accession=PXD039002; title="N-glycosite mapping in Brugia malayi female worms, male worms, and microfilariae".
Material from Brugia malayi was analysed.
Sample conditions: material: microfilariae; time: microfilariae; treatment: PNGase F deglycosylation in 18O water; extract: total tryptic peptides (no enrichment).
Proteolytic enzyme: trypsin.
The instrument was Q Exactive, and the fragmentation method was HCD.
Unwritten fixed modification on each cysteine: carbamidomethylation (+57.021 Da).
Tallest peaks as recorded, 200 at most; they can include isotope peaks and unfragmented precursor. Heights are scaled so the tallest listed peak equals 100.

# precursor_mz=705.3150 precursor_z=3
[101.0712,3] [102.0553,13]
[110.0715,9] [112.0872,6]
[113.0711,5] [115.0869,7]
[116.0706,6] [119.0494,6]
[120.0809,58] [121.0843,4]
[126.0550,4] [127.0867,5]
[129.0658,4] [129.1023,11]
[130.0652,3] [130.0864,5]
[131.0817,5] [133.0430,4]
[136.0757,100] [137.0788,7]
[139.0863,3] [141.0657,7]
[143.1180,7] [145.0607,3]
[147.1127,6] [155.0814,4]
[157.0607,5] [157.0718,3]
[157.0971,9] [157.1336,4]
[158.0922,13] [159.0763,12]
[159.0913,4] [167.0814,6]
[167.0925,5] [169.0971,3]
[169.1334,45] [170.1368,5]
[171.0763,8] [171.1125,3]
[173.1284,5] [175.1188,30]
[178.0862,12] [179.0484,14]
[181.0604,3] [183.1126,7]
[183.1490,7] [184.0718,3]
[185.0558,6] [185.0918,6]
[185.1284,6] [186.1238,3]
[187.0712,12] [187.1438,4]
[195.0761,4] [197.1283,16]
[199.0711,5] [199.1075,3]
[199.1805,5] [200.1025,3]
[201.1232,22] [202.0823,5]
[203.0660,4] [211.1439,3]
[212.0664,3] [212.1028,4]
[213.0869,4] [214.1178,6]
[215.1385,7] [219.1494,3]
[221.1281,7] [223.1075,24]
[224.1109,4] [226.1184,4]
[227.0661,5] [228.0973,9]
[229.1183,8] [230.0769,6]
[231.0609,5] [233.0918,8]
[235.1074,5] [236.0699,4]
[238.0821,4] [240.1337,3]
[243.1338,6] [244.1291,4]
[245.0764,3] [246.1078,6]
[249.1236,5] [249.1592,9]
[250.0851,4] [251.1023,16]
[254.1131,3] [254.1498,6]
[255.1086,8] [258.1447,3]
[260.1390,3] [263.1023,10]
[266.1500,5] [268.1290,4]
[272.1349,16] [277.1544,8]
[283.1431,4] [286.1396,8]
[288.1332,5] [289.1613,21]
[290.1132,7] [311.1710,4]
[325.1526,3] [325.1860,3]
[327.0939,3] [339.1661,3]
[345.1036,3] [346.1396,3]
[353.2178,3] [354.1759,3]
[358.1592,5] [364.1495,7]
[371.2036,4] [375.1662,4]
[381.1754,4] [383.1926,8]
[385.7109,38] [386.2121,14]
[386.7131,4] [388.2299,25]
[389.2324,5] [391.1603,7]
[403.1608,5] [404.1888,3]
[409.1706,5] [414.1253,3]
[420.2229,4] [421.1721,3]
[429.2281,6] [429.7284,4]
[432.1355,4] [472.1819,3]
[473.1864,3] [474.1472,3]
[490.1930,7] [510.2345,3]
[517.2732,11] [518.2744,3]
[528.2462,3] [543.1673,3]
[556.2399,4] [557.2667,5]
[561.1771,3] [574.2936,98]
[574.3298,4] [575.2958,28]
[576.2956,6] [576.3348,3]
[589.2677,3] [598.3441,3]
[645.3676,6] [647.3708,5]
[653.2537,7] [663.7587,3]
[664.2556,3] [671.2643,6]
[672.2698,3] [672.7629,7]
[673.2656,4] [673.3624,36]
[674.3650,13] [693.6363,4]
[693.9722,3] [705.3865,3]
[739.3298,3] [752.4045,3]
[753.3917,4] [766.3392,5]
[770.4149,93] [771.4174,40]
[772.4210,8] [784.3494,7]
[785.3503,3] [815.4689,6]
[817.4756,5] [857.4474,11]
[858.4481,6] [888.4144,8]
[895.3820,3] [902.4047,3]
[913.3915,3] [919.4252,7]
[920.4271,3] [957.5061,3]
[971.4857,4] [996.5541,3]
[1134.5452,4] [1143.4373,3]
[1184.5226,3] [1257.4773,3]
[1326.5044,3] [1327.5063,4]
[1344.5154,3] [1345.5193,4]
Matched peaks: immonium E = 102.0553, immonium R-NH3 = 112.0872, immonium F = 120.0809, immonium F M+1 = 121.0843, int(VG-CO) = 129.1023, int(GT-CO) = 131.0817, immonium Y = 136.0757, immonium Y M+1 = 137.0788, int(GT-H2O) = 141.0657, int(SG) = 145.0607, int(VG) = 157.0971, y1-NH3 = 158.0922, int(GT) = 159.0763, int(SP-H2O) = 167.0814, int(PV-CO) = 169.1334, int(PV-CO) M+1 = 170.1368, y1 = 175.1188, int(NS-H2O) = 184.0718, int(SP) = 185.0918, int(VN-CO) = 186.1238, int(GE) = 187.0712, int(PV) = 197.1283, int(DL-CO) = 201.1232, int(NS) = 202.0823, int(DD-CO) = 203.0660, int(VN) = 214.1178, int(LE-CO) = 215.1385, int(TF-CO) = 221.1281, a2 = 223.1075, a2 M+1 = 224.1109, int(ED-H2O) = 227.0661, int(SGT-H2O) = 228.0973, int(DL) = 229.1183, int(DN) = 230.0769, int(DD) = 231.0609, b2-H2O = 233.0918, int(FD-CO) = 235.1074, int(LE) = 243.1338, int(ED) = 245.0764, int(SGT) = 246.1078, int(TF) = 249.1236, b2 = 251.1023, int(PVG) = 254.1498, int(FD) = 263.1023, int(VGE-H2O) = 268.1290, y2-NH3 = 272.1349, int(VGE) = 286.1396, y2 = 289.1613, b3-H2O = 290.1132, int(DDN) = 345.1036, int(TFD-H2O) = 346.1396, int(DLE) = 358.1592, int(TFD) = 364.1495, y3-NH3 = 371.2036, a4 = 381.1754, int(PVGE) = 383.1926, y7(2+) = 385.7109, y7(2+) M+1 = 386.2121, y7(2+) M+2 = 386.7131, y3 = 388.2299, y3 M+1 = 389.2324, b4-H2O = 391.1603, b4 = 409.1706, y8-H2O(2+) = 420.2229, int(GTFD) = 421.1721, y8(2+) = 429.2281, y8(2+) M+1 = 429.7284, int(DDNS) = 432.1355, int(DLED) = 473.1864, int(EDDN) = 474.1472, y4 = 517.2732, y4 M+1 = 518.2744, a5 = 528.2462, b5 = 556.2399, y5-NH3 = 557.2667, y5 = 574.2936, y5 M+1 = 575.2958, y5 M+2 = 576.2956, b6-H2O = 653.2537, b6 = 671.2643, b6 M+1 = 672.2698, y6 = 673.3624, y6 M+1 = 674.3650, y7-H2O = 752.4045, y7-NH3 = 753.3917, b7-H2O = 766.3392, y7 = 770.4149, y7 M+1 = 771.4174, y7 M+2 = 772.4210, b7 = 784.3494, b7 M+1 = 785.3503, y8 = 857.4474, y8 M+1 = 858.4481, b8-H2O = 895.3820, b8 = 913.3915, y9 = 971.4857, b10 = 1143.4373, y11-NH3 = 1184.5226, b12-H2O = 1326.5044, b12-NH3 = 1327.5063, b12 = 1344.5154, b12 M+1 = 1345.5193
Top hit: YSGTFDLEDDNSPVGEVNR [0.99]
Modified residues: none
Intensity explained: 73%
Backbone bonds with an ion: 15 of 18
Protein match: BMA-NSY-4 (bma-nsy-4, A0A0K0JN50)
Neutral mass: 2112.923 Da
Residues the ladder does not order: Y1-S2, G3-T4